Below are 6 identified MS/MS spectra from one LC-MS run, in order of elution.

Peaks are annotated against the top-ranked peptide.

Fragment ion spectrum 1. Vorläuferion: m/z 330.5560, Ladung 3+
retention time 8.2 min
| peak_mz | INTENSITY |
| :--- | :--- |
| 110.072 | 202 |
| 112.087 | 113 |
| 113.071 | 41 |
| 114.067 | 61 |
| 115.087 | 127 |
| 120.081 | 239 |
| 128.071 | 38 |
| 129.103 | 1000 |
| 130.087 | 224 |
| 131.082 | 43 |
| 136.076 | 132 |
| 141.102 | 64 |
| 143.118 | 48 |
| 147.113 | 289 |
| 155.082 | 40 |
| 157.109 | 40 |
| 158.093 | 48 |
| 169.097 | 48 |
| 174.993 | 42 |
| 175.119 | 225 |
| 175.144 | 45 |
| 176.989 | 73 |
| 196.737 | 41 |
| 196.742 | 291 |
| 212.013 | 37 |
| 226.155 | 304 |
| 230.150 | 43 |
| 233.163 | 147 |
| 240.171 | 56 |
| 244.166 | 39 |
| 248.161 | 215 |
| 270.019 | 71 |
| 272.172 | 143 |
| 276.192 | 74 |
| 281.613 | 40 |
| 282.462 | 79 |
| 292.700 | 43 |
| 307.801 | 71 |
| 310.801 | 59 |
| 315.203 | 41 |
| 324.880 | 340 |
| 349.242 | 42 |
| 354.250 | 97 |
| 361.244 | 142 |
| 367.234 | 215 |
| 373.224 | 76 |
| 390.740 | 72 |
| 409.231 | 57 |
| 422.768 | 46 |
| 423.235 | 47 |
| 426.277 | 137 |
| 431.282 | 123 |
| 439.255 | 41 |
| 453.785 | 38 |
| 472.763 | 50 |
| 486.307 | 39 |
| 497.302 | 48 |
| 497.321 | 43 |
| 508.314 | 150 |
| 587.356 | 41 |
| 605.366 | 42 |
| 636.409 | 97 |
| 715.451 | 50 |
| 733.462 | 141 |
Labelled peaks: y1 +K 147.11 | y2 +T 248.16 | y3 +L 361.24 | y4 +F 508.31 | y5 +K 636.41 | y6 +P 733.46 | y6 2+ 367.23 | y7 2+ +K 431.28 | b2 2+ +KK 129.10 | b3 +P 354.25 | y1-NH3 130.09 | y2-H2O 230.15 | y6-H2O 715.45 | y7-NH3 2+ 422.77 | b2-NH3 240.17 | b4-NH3 2+ 233.16 | precursor-NH3 3+ 324.88 | internal KP 226.16 | internal PKF 373.22 | internal PKFL 486.31 | internal PKFLT 587.36 | F immonium 120.08
Possible identities:
1) KKPKFLTK (prob. 0.99)

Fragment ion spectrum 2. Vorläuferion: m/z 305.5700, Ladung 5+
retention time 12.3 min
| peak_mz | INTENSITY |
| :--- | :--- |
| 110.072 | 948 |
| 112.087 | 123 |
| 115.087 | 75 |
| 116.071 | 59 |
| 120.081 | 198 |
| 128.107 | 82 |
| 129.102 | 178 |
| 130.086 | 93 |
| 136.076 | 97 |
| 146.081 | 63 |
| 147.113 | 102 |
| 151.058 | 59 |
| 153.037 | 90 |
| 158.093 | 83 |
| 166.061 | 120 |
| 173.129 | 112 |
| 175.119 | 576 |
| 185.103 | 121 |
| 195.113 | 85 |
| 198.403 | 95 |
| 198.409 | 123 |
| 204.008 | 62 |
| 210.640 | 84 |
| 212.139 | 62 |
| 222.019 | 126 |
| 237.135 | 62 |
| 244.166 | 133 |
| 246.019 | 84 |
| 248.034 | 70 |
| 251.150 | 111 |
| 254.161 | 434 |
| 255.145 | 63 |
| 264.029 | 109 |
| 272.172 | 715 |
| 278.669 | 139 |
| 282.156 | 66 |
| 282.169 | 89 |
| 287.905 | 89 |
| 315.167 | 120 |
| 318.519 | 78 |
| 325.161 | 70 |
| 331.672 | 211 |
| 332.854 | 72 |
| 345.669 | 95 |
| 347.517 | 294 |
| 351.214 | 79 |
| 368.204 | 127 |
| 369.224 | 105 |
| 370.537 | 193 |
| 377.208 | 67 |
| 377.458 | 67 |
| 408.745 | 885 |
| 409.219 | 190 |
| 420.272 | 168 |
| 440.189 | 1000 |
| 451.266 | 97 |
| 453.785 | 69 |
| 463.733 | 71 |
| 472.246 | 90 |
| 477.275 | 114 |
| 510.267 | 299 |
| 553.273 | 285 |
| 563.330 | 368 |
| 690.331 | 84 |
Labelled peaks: y1 +R 175.12 | y2 +P 272.17 | y3 +P 369.22 | y5 +PP 563.33 | y5 2+ 282.17 | y7 2+ +PR 408.75 | y8 2+ +H 477.28 | y8 3+ 318.52 | y10 5+ +DI 237.14 | y1-NH3 158.09 | y2-H2O 254.16 | y2-NH3 255.15 | y3-H2O 351.21 | b3-H2O 325.16 | b4-H2O 440.19 | b5-H2O 553.27 | b6-H2O 690.33 | b6-H2O 2+ 345.67 | b8-H2O 2+ 472.25 | internal PP 195.11 | internal IH 251.15 | H immonium 110.07 | R-NH3 immonium 112.09
Possible identities:
1) Q(deam)RGDIHPRPPPPR (prob. 0.95)
2) QRGDIHPRPPPPR with an M+1 precursor (prob. 0.05)

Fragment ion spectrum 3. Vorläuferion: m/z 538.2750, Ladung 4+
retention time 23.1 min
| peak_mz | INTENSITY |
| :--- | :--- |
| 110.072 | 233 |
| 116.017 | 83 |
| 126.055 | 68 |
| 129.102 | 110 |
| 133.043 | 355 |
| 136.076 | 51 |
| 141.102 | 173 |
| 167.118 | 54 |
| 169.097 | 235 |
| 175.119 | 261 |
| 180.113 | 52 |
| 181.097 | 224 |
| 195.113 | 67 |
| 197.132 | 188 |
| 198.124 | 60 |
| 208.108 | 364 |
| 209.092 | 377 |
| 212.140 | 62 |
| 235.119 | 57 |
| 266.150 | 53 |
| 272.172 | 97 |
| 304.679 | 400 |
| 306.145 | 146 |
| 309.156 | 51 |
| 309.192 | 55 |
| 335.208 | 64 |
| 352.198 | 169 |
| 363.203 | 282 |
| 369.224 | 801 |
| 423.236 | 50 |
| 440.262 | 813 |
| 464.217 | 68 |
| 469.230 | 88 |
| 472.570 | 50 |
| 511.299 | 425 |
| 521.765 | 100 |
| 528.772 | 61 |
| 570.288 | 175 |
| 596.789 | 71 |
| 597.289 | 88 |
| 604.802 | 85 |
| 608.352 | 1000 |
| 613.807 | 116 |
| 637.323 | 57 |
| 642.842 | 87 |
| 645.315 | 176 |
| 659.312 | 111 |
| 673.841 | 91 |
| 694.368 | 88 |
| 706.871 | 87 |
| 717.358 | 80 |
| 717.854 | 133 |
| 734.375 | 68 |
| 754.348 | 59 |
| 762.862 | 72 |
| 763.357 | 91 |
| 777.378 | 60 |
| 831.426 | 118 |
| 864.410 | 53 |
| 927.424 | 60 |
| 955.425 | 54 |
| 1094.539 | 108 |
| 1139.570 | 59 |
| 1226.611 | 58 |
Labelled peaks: y1 +R 175.12 | y2 +P 272.17 | y3 +P 369.22 | y4 +A 440.26 | y5 +A 511.30 | y6 +P 608.35 | y6 2+ 304.68 | y11 1094.54 | b10 2+ 528.77 | y3-NH3 352.20 | y4-NH3 423.24 | b2-H2O 208.11 | b2-NH3 209.09 | b3-NH3 306.15 | b15-H2O 2+ 762.86 | b15-NH3 2+ 763.36 | a2 198.12 | precursor 3+ 717.36 | internal PA-CO 141.10 | internal PP-CO 167.12 | internal PA 169.10 | internal PP 195.11 | internal PH 235.12 | internal PPA 266.15 | internal PPPA 363.20 | internal PPHH 469.23 | internal PHHPAG 597.29 | internal PAPPHH 637.32 | H immonium 110.07 | C(cam) immonium 133.04
Possible identities:
1) QPPPPAPPHHPAGTC(cam)PAAPPR (prob. 0.90)

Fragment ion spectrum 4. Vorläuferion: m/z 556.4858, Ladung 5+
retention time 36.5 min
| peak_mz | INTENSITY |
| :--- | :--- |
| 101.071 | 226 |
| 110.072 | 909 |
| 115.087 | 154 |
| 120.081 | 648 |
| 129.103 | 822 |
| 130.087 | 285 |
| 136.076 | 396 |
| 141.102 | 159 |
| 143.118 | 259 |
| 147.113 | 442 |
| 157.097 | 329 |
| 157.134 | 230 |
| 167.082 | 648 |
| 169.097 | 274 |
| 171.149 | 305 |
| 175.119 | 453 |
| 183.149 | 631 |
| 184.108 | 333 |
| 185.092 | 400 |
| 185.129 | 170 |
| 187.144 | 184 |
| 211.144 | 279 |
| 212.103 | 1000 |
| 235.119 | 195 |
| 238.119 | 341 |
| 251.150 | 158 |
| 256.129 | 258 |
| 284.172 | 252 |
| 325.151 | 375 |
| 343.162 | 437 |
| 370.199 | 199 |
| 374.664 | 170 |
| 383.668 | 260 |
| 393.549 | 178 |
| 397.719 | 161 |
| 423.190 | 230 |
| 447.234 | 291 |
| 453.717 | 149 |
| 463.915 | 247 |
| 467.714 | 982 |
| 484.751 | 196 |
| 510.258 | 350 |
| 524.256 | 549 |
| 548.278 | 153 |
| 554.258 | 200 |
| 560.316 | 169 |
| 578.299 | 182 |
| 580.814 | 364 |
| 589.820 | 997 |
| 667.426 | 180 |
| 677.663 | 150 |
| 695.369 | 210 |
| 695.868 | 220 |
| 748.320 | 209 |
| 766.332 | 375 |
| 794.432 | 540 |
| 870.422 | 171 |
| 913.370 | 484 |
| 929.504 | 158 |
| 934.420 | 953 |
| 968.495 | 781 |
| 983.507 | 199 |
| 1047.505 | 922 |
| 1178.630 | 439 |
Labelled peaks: y1 +K 147.11 | y2 +H 284.17 | y3 +Y 447.23 | y4 +L 560.32 | y6 +PH 794.43 | y6 2+ 397.72 | y8 +SS 968.50 | y8 2+ 484.75 | y10 +PL 1178.63 | y10 2+ 589.82 | y10 3+ 393.55 | y12 2+ +PN 695.37 | y12 3+ 463.92 | b7 766.33 | b7 2+ 383.67 | b9 +PA 934.42 | b9 2+ 467.71 | b10 +I 1047.51 | b10 2+ 524.26 | y1-H2O 129.10 | y1-NH3 130.09 | y10-H2O 2+ 580.81 | b7-H2O 748.32 | b7-H2O 2+ 374.66 | b8-H2O 2+ 423.19 | b9-CH4SO 870.42 | b10-CH4SO 983.51 | a2 143.12 | internal PA-CO 141.10 | internal SP-CO 157.10 | internal AI-CO 157.13 | internal SP-H2O 167.08 | internal PA 169.10 | internal IP-CO 183.15 | internal PN-CO 184.11 | internal SP 185.09 | internal AI 185.13 | internal IP 211.14 | internal PN 212.10 | internal PH 235.12 | internal SPA-H2O 238.12 | internal HL 251.15 | internal SPA 256.13 | internal SSPA 343.16 | internal PSASPN 554.26 | H immonium 110.07 | Y immonium 136.08 | y12 2+ 13C 695.87
Possible identities:
1) AVHHM(ox)SSPAIPSASPNPLSSPHLYHK (prob. 0.90)

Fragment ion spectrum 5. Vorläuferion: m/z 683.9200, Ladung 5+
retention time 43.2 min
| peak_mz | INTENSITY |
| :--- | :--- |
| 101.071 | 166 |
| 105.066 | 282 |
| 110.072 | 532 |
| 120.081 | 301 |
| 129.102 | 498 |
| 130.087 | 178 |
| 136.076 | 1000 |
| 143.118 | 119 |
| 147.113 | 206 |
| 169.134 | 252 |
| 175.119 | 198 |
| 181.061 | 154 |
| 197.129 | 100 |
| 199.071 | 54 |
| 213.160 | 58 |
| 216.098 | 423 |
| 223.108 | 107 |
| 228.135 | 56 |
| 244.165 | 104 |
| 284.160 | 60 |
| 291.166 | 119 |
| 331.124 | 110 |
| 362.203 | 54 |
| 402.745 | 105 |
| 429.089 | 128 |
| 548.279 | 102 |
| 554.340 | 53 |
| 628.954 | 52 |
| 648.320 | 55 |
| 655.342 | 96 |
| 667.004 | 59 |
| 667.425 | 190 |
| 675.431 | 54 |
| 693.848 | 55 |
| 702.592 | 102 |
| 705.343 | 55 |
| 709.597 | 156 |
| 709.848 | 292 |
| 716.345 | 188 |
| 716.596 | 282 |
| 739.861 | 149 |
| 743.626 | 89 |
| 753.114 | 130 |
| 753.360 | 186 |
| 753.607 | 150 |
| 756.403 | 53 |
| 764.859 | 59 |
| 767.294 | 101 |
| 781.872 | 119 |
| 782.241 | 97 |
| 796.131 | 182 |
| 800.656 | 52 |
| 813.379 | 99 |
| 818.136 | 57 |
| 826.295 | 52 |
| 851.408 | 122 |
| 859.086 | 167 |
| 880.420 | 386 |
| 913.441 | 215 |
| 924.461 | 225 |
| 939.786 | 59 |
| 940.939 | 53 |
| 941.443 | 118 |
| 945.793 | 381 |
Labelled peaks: y1 +K 147.11 | y3 +SG 291.17 | y4 +A 362.20 | y14 2+ 739.86 | y18 2+ 940.94 | y24 3+ 851.41 | y25 3+ +S 880.42 | y26 3+ +V 913.44 | y27 3+ +P 945.79 | b2 +SQ 216.10 | b3 +D 331.12 | y1-H2O 129.10 | y1-NH3 130.09 | b2-NH3 199.07 | internal PV-CO 169.13 | internal PV 197.13 | internal NI 228.14 | internal PVS 284.16 | Q immonium 101.07 | H immonium 110.07 | F immonium 120.08 | Y immonium 136.08
Possible identities:
1) SQDSYPVSPRPFSSPSMSPSHGM(ox)NIHNLASGK (prob. 0.85)

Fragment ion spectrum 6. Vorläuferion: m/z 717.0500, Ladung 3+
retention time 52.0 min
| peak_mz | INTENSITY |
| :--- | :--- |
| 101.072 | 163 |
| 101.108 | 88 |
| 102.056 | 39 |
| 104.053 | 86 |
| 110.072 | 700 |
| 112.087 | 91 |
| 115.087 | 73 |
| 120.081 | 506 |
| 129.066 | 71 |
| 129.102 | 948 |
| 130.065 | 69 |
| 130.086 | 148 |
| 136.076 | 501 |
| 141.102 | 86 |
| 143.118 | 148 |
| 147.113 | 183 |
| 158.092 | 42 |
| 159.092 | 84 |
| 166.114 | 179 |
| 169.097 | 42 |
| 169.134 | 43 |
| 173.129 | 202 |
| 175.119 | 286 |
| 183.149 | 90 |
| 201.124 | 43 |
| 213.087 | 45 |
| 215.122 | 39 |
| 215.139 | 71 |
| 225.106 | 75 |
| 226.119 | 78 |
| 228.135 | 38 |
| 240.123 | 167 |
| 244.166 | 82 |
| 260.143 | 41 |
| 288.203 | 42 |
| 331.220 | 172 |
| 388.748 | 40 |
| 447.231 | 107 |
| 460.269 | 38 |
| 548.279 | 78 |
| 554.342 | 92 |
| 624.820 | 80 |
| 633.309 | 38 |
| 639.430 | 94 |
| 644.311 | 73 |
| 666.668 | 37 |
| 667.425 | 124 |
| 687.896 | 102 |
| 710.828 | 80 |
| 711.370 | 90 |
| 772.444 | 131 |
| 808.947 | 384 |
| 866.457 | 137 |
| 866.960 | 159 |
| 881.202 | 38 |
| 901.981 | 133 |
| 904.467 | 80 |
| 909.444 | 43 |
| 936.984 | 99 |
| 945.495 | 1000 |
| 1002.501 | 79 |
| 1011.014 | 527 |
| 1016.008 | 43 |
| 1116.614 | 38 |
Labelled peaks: y1 +R 175.12 | y2 +R 331.22 | y2 2+ 166.11 | y11 2+ 687.90 | y13 2+ +NQ 808.95 | y14 2+ +D 866.46 | y15 2+ +A 901.98 | y16 2+ +S 945.50 | y17 2+ +M 1011.01 | b2 +KM 260.14 | y1-NH3 158.09 | y5-NH3 644.31 | y7-NH3 904.47 | y9-NH3 1116.61 | y16-NH3 2+ 936.98 | y17-NH3 2+ 1002.50 | a1 101.11 | precursor-NH3 3+ 711.37 | internal IT 215.14 | internal QV 228.14 | Q immonium 101.07 | M immonium 104.05 | R-NH3 immonium 112.09 | F immonium 120.08 | y14 2+ 13C 866.96
Possible identities:
1) KMSADNQLQVIFITNDRR (prob. 0.90)

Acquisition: Material from Homo sapiens was analysed. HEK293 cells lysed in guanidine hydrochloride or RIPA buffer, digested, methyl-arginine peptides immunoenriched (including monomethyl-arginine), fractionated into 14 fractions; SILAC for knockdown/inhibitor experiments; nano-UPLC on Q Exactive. Sample details: strain: HEK293; material: cells; fraction: 03. Protein cleavage by trypsin. Spectra were acquired by HCD fragmentation.